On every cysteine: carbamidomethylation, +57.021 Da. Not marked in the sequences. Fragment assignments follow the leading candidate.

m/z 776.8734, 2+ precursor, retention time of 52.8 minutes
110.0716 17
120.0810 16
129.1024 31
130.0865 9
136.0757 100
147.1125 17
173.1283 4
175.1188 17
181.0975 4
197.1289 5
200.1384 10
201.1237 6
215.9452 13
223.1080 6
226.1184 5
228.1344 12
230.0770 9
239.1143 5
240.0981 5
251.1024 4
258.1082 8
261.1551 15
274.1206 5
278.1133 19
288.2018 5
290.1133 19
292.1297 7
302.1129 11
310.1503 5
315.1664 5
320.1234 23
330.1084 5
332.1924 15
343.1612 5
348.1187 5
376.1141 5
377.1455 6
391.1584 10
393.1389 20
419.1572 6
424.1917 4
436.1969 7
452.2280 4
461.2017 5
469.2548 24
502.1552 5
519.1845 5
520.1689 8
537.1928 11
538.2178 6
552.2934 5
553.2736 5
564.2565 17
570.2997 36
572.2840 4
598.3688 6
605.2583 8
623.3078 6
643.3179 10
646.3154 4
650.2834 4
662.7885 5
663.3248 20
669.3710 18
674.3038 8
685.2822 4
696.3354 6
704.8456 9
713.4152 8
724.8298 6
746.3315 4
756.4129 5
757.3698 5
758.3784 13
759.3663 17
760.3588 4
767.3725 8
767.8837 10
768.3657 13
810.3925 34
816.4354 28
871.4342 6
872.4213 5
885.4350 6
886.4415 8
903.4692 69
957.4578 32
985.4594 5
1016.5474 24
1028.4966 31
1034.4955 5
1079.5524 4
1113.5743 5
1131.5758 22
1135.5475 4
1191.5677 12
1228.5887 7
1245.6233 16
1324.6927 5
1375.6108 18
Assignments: 136.0757: imm(Y) | 903.4692: y8 | 570.2997: y5 | 129.1024: y1-H2O | 816.4354: y7 | 1016.5474: y9 | 469.2548: y4 | 1131.5758: y10 | 393.1389: internal YND | 278.1133: internal YN | 290.1133: b3-H2O | 669.3710: y6 | 147.1125: y1 | 110.0716: imm(H) | 1245.6233: y11 | 120.0810: imm(F) | 332.1924: y3 | 261.1551: y2 | 768.3657: precursor-NH3++ | 537.1928: b5 | 230.0770: internal ND | 130.0865: y1-NH3 | 704.8456: y12++ | 886.4415: y8-NH3 | 520.1689: b5-NH3 | 1228.5887: y11-NH3 | 696.3354: y12-NH3++ | 623.3078: y11++ | 223.1080: internal SY-CO | 201.1237: internal LS | 310.1503: internal THA | 519.1845: b5-H2O | 239.1143: internal TH | 343.1612: internal NDL | 315.1664: y3-NH3 | 1113.5743: y10-H2O | 552.2934: y5-H2O | 553.2736: y5-NH3 | 251.1024: internal SY | 173.1283: internal LS-CO | 424.1917: internal THAN | 452.2280: y4-NH3 | 650.2834: b6
Assignment: GSYNDLSFVTHANK, 99%
Mods: none; Elemental formula: C68H101N19O23; Theoretical neutral mass: 1551.7318 Da; Error: +0.3 ppm; Intensity explained: 56%; Protein's organism: Mus musculus; Observed mass: 1551.732 Da

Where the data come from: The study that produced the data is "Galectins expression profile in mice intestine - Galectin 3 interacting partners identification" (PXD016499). The sample was sourced from Mus musculus. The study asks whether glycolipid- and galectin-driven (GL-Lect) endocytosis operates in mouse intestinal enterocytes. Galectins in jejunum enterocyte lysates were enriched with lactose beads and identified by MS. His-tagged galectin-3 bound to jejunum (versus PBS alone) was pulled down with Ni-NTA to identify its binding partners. Experimental condition: strain: C57BL/6; material: jejunum enterocytes. The proteins had been digested by trypsin. Fragment ions were generated by HCD.